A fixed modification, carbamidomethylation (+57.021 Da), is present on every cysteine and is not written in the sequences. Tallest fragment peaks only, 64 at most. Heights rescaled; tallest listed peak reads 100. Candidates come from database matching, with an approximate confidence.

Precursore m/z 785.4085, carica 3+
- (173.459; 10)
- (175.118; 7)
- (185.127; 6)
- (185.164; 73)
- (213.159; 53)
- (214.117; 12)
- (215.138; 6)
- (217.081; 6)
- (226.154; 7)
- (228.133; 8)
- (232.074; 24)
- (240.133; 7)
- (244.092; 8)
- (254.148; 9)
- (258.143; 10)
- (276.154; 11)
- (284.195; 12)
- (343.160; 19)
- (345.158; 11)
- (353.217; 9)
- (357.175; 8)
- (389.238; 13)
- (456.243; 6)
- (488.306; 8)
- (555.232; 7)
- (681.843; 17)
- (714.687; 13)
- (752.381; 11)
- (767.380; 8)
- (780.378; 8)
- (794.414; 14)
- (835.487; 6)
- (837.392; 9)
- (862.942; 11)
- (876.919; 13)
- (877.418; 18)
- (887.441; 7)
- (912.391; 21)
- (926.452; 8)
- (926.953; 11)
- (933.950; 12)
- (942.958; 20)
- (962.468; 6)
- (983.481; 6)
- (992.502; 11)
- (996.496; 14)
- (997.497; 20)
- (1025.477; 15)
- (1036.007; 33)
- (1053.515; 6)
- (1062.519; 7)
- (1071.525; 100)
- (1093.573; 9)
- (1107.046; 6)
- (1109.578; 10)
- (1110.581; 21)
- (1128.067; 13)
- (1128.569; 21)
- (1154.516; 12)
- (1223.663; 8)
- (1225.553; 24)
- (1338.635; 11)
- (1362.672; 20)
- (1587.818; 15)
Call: VLASVCHPKPGDEEFSIVLEK, high
Modified residues: only the fixed ones
Calculated mass: 2353.1988 Da
Mass error: +2.1 ppm
Cleavages seen: 13 of 20
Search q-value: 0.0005
Precursor neutral mass: 2353.204 Da
Cleavage: one end was not made by the enzyme
Annotated peaks:
- 276.154: y2
- 389.238: y3
- 488.306: y4
- 835.487: y7
- 1093.573: y9
- 1362.672: y12
- 681.843: y12 2+
- 1587.818: y14
- 794.414: y14 2+
- 862.942: y15 2+
- 942.958: y16 2+
- 1036.007: y18 2+
- 1071.525: y19 2+
- 714.687: y19 3+
- 1128.067: y20 2+
- 752.381: y20 3+
- 213.159: b2
- 284.195: b3
- 767.380: b7
- 877.418: b16 2+
- 933.950: b17 2+
- 983.481: b18 2+
- 258.143: y2-H2O
- 1062.519: y19-H2O 2+
- 353.217: b4-H2O
- 185.164: a2
- 185.127: int(LA)
- 226.154: int(PK)
- 1128.569: y20 2+ 13C

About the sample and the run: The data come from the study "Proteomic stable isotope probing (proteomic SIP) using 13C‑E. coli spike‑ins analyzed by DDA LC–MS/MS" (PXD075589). Conditions of this sample: organism: mouse gut microbiome with Escherichia coli spike-in; material: feces peptides spiked with E. coli peptides; treatment: 13C-labeled E. coli peptide spike-in; dose: 50 atom% 13C. Proteins were digested with trypsin. For these measurements the instrument was Orbitrap Fusion and fragmentation was done by HCD.